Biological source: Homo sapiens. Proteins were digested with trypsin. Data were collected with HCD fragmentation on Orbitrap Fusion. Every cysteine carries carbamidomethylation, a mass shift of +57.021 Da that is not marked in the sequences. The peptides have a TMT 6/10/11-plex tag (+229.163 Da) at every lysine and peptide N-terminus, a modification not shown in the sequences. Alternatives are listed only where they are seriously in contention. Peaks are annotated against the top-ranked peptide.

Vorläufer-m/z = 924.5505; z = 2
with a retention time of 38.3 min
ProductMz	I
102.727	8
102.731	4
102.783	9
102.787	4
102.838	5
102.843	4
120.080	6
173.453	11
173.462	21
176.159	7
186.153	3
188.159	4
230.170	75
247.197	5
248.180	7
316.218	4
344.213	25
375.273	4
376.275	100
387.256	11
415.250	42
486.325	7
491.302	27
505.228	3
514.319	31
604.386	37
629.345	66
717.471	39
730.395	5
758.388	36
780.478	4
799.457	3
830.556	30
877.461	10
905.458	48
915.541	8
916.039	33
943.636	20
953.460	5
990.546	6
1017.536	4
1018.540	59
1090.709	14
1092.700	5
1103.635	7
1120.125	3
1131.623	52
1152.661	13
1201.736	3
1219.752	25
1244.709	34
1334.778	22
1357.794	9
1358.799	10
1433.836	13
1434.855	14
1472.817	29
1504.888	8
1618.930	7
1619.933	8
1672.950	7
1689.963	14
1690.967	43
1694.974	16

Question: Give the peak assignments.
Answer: 376.275 y_1 | 230.170 whole tag | 629.345 b_4 | 1018.540 b_7 | 1131.623 b_8 | 905.458 b_6 | 415.250 b_2 | 717.471 y_4 | 604.386 y_3 | 758.388 b_5 | 1244.709 b_9 | 916.039 p-NH3++ | 514.319 b_3 | 830.556 y_5 | 1472.817 b_11 | 491.302 y_2 | 344.213 b_1 | 1219.752 y_8 | 1334.778 y_9 | 943.636 y_6 | 1090.709 y_7 | 1433.836 y_10 | 387.256 a_2 | 1358.799 b_10 isotope | 877.461 a_6 | 1357.794 b_10 | 1504.888 y_11 | 915.541 p-H2O++ | 486.325 a_3 | 1103.635 a_8 | 120.080 immonium F | 990.546 a_7 | 730.395 a_5 | 316.218 a_1 | 1201.736 y_8-H2O | 505.228 internal DEFL

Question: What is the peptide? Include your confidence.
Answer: {"NAVDEFLLLLDK": "99%"}

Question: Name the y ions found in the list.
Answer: y1, y2, y3, y4, y5, y6, y7, y8, y9, y10 and y11.

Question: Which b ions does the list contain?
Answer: b1, b2, b3, b4, b5, b6, b7, b8, b9, b10 and b11.

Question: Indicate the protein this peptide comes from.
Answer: Mucosa-associated lymphoid tissue lymphoma translocation protein 1 (MALT1, Q9UDY8), residues 393 to 404.

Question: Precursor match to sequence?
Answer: The calculated m/z is 924.5478, so the error is +2.9 ppm.